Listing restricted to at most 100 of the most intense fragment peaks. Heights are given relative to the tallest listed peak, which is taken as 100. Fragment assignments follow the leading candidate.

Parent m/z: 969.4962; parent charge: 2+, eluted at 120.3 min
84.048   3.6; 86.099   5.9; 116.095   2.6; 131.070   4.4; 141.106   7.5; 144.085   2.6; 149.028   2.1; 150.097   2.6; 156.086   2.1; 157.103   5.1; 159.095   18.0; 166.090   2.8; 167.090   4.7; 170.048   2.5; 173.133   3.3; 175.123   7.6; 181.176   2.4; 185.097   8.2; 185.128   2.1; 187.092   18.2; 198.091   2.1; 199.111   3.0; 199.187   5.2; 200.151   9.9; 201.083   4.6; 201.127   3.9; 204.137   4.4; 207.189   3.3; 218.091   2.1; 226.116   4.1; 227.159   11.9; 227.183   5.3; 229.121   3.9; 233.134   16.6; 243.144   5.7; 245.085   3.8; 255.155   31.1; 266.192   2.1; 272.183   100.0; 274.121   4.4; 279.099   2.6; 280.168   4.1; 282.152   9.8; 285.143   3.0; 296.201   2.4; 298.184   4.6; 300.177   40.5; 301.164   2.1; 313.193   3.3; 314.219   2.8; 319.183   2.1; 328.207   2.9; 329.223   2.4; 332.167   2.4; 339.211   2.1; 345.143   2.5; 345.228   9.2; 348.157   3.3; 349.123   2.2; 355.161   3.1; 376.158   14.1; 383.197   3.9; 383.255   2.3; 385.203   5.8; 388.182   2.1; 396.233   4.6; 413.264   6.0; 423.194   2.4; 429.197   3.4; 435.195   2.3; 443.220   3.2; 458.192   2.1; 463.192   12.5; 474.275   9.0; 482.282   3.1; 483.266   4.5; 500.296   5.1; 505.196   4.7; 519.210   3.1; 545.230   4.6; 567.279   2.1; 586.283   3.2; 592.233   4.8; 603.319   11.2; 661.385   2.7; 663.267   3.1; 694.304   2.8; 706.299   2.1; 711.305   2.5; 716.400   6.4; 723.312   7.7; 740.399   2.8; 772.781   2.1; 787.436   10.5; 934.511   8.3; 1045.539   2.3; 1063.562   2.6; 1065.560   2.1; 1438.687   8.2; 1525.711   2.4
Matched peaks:
84.05,Imm-E-H2O
86.10,Imm-L/I
157.10,int SP-CO
159.10,a1
173.13,int IS-CO
175.12,y1
185.10,int SP
185.13,int AI
199.19,int II-CO
201.13,int IS
227.18,int II
245.09,int DE
272.18,a2
279.10,int YD
280.17,int ISP-H2O
298.18,int ISP
300.18,b2
328.21,y3-NH3
345.23,y3
348.16,int SPY
376.16,int PYD
413.26,b3
443.22,int AIEE
463.19,int SPYD
474.28,y4
482.28,b4-H2O
500.30,b4
505.20,int PYDE
586.28,y5-NH3
603.32,y5
716.40,y6
723.31,int PYDEFA
787.44,y7
934.51,y8
1045.54,y9-H2O
1063.56,y9
1438.69,y12
1525.71,y13
Matches:
1. WIISPYDEFAIEEGIR (confidence 99%)
PTMs: none; Chemical formula: C91H132N20O27; Calculated mass: 1936.9571 Da; Error: +10.7 ppm; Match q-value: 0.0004; Neutral mass: 1936.978 Da

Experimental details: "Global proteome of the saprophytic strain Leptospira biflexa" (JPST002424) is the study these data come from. Conditions of this sample: organism: Leptospira biflexa; strain: serovar Patoc strain Patoc 1 (Paris); fraction: gel section 9. The digesting enzyme was trypsin. The mass spectrometer was Q Exactive.